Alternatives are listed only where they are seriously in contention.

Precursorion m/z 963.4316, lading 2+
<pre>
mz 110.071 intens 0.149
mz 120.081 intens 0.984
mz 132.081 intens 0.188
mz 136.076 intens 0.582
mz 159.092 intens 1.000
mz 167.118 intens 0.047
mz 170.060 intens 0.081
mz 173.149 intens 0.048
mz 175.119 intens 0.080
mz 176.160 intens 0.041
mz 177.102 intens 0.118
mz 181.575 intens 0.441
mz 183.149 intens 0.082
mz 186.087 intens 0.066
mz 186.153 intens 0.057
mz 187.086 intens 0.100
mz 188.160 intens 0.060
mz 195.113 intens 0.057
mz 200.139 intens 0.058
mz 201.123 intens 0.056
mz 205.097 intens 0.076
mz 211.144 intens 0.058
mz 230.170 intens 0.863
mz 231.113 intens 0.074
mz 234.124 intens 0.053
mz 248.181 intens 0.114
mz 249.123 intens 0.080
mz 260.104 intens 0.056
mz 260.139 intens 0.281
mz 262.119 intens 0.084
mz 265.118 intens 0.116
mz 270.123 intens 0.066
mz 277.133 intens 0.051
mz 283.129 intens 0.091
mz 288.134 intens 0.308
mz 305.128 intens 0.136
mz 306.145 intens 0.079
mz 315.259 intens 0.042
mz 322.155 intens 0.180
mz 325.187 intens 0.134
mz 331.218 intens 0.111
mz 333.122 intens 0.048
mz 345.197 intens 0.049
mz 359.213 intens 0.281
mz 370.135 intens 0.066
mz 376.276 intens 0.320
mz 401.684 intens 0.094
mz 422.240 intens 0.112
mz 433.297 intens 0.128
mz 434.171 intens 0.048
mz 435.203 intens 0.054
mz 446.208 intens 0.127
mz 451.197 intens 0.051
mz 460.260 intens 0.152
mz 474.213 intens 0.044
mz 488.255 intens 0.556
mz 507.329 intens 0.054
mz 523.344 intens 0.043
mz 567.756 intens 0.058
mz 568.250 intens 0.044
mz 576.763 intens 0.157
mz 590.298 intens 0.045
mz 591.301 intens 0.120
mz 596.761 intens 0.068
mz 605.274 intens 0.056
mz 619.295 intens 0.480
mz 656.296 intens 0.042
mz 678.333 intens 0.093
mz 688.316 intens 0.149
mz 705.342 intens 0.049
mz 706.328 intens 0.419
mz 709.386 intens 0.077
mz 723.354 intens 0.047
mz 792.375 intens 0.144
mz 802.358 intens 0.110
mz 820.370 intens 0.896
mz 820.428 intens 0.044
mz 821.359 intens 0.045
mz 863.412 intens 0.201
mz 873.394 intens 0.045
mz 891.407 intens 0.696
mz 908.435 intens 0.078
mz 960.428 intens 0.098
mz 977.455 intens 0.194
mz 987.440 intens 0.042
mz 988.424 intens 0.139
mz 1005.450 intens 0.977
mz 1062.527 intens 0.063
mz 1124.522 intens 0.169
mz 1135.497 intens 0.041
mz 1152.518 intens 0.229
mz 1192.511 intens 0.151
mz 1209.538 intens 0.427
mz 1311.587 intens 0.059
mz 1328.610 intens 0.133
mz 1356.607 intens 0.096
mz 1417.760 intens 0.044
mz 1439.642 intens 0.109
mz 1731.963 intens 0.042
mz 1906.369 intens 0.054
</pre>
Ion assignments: 120.081 is imm. F; 136.076 is imm. Y; 159.092 is imm. W; 177.102 is internal FG-CO; 186.087 is internal NA; 205.097 is internal FG; 230.170 is whole tag; 231.113 is internal FT-H2O; 234.124 is internal NF-CO; 249.123 is internal FT; 260.139 is internal TW-CO; 262.119 is internal NF; 265.118 is y2-H2O+; 270.123 is internal TW-H2O; 283.129 is y2+; 288.134 is internal TW; 306.145 is internal GFT; 331.218 is a1+; 333.122 is internal MSN; 359.213 is b1+; 435.203 is internal FTW; 451.197 is y3-H2O+; 460.260 is a2+; 488.255 is b2+; 591.301 is a3+; 619.295 is b3+; 678.333 is a4+; 688.316 is b4-H2O+; 706.328 is b4+; 792.375 is a5+; 802.358 is b5-H2O+; 820.370 is b5+; 863.412 is a6+; 873.394 is b6-H2O+; 891.407 is b6+; 977.455 is a7+; 987.440 is b7-H2O+; 988.424 is b7-NH3+; 1005.450 is b7+; 1124.522 is a8+; 1135.497 is b8-NH3+; 1152.518 is b8+; 1192.511 is b9-NH3+; 1209.538 is b9+; 1328.610 is a10+; 1356.607 is b10+; 1439.642 is b11-H2O+
Sequences that fit:
- [TMT6plex]-EEMSNANFGFTWYT (prob. 0.99)
Modifications: a TMT 6/10/11-plex tag on the N-terminus; Formula: C85[13C]4H121N18[15N]O27S; Monoisotopic mass: 1924.8505 Da; Explained intensity: 73%; Cleavages seen: 11 of 13; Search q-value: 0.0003; Protein: NADH dehydrogenase [ubiquinone] 1 alpha subcomplex subunit 13 (Ndufa13, Q9ERS2); Residues: 131-144; Organism: Mus musculus; Residues whose order the peaks leave open: T11-W12, Y13-T14

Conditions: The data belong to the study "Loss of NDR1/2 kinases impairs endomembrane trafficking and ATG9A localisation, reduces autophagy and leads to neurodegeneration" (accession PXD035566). Derived from Mus musculus. Cleaved with trypsin. Fragmentation was carried out by HCD, with Orbitrap Eclipse as the instrument.